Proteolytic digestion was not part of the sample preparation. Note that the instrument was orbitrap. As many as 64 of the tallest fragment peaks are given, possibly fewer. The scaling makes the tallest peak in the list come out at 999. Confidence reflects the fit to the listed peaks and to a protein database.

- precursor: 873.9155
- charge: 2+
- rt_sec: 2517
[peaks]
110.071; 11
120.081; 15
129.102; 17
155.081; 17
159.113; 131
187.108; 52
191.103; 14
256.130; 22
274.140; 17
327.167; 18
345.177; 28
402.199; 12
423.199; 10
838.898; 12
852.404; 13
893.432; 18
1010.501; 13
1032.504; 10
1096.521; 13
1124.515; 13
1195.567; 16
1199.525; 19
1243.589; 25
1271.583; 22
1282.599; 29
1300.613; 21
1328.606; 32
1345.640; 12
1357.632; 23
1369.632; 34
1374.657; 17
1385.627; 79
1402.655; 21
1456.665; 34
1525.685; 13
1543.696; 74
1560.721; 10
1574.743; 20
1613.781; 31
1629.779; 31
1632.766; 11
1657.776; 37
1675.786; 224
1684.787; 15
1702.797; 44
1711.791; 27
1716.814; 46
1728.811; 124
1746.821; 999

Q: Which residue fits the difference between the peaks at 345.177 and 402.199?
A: The separation is 57.022, consistent with glycine (G) at residue mass 57.021.

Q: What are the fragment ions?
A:
y2 +TA 191.103
y4 +PG 345.177
y5 +G 402.199
y9 893.432
y15 1560.721
b2 +SV 187.108
b3 +S 274.140
b9 1010.501
b12 +MFG 1345.640
b13 +G 1402.655
b16 +PGT 1657.776
y4-H2O 327.167
y10-NH3 1032.504
y11-NH3 1195.567
y12-NH3 1282.599
y13-NH3 1369.632
y14-NH3 1456.665
y15-NH3 1543.696
b3-H2O 256.130
b10-NH3 1124.515
b11-NH3 1271.583
b12-NH3 1328.606
b13-NH3 1385.627
a2 159.113
a13 1374.657
a16 1629.779
parent 1746.821
imm(F) 120.081

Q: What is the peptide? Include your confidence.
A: SVSSSSYRRMFGGPGTA (firm, 99%)

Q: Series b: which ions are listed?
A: b2, b3, b9, b12, b13 and b16.

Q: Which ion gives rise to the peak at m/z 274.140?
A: The peak at m/z 274.140 belongs to b3, i.e. the first 3 residues (SVS), charge 1+.

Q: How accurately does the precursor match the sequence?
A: The calculated m/z equals 873.9150; accordingly, the error equals +0.5 ppm.